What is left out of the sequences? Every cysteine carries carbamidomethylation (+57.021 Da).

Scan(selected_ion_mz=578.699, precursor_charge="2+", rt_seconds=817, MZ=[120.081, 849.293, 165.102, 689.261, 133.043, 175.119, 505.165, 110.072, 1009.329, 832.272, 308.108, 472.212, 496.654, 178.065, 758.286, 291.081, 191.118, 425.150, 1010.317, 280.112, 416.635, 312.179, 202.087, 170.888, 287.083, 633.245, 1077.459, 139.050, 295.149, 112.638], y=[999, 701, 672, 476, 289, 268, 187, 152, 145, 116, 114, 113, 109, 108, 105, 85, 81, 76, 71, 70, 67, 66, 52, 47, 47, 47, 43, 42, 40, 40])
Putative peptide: FCCGCCHR
Confidence in the match: almost certain
Chemical formula: C43H65N17O13S4
Calculated monoisotopic mass: 1155.3831 Da
Matched intensity: 73%
Cleavages seen: 6 of 7
Protein match: Hepcidin (HAMP, P81172)
Location: 68-75
Fragment matches: y1 at 175.119, y2 at 312.179, y3 at 472.212, y5 at 689.261, y6 at 849.293, y6 2+ at 425.150, y7 at 1009.329, y7 2+ at 505.165, b2 at 308.108, y2-NH3 at 295.149, y6-NH3 at 832.272, y6-NH3 2+ at 416.635, y7-NH3 2+ at 496.654, a2 at 280.112, immonium H at 110.072, immonium F at 120.081, immonium C(cam) at 133.043

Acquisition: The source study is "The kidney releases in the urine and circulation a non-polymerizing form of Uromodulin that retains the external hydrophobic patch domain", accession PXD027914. The analysed material came from Homo sapiens. Recorded for this sample: material: urine; method: Orbitrap Exploris 480, FAIMS 3 compensation voltages, 180 min gradient. Proteolysis was carried out with trypsin. The spectra were recorded with HCD fragmentation.